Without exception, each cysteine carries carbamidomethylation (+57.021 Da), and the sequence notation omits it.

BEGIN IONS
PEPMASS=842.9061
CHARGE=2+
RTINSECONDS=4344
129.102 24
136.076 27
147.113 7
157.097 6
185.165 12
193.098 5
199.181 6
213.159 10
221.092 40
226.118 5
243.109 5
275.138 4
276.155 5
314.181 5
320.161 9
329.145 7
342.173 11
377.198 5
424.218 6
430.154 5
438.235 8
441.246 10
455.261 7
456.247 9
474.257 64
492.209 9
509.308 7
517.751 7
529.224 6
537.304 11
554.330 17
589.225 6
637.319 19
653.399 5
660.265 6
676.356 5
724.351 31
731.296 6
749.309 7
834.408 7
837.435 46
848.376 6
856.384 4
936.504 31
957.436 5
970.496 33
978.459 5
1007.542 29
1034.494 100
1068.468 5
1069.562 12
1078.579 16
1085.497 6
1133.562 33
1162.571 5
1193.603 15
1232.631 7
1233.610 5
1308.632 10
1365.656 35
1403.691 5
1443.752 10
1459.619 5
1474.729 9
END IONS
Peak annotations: 147.113 y(1)+ +K, 276.155 y(2)+ +E, 474.257 y(4)+ +PT, 637.319 y(5)+ +Y, 724.351 y(6)+ +S, 837.435 y(7)+ +L, 936.504 y(8)+ +V, 1007.542 y(9)+ +A, 1078.579 y(10)+ +A, 1193.603 y(11)+ +D, 1365.656 y(13)+ +GD, 221.092 b(2)+ +YG, 320.161 b(3)+ +V, 492.209 b(5)+ +GD, 749.309 b(8)+ +DAA, 848.376 b(9)+ +V, 129.102 y(1)-H2O+, 456.247 y(4)-H2O+, 589.225 b(6)-H2O+, 660.265 b(7)-H2O+, 731.296 b(8)-H2O+, 193.098 a(2)+, 157.097 internal-GV, 185.165 internal-VL-CO, 213.159 internal-VL, 329.145 internal-GVGD, 136.076 immonium Y
Candidate peptides:
  YGVGDDAAVLSYPTEK, 0.99
Modifications: none
Monoisotopic mass: 1683.7992 Da
Backbone bonds with an ion: 12 of 15
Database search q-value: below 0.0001
Species: Bacteroides intestinalis
Order not fixed by the main ion series: Y1-G2, G4-D5, P13-T14

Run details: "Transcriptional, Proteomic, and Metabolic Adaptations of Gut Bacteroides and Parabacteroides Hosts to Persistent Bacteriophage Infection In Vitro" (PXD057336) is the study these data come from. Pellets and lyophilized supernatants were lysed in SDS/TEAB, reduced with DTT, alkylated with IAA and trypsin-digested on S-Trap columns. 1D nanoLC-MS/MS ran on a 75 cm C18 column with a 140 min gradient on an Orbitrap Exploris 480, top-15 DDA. Protease for the digest: trypsin. The mass spectrometer used was Orbitrap Exploris 480, with HCD as the fragmentation method.